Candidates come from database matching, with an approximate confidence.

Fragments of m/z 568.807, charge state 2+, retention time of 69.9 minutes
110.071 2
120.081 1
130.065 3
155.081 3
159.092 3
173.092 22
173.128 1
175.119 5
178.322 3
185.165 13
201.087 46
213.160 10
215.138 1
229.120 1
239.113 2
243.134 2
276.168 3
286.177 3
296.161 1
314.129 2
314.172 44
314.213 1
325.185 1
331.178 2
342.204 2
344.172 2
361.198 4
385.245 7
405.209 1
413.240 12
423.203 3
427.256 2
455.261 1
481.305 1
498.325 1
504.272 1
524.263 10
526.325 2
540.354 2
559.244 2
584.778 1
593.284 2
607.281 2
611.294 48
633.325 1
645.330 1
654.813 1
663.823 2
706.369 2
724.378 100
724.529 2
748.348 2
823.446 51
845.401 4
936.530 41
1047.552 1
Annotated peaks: 724.378 = y5 | 823.446 = y6 | 611.294 = y4 | 201.087 = b2 | 314.172 = b3 | 936.530 = y7 | 173.092 = a2 | 185.165 = int. LV-CO | 413.240 = b4 | 213.160 = int. LV | 524.263 = y3 | 385.245 = a4 | 175.119 = y1 | 361.198 = y2 | 159.092 = Imm-W | 286.177 = a3 | 706.369 = y5-H2O | 344.172 = y2-NH3 | 526.325 = b5 | 593.284 = y4-H2O | 342.204 = int. ELV | 243.134 = int. EL | 215.138 = int. EL-CO | 296.161 = b3-H2O | 498.325 = a5
Proposed sequence: AELVLSYWR [firm, 99%]
Calculated monoisotopic mass: 1135.6026 Da | Cleavages seen: 7 of 8

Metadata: The study's record names Yarrowia lipolytica and Rhodotorula toruloides. The sample: strain: IFO0880; material: cells; method: label-free data-dependent acquisition, Orbitrap Fusion Lumos. Digest: trypsin. The technique used to fragment the peptides was HCD.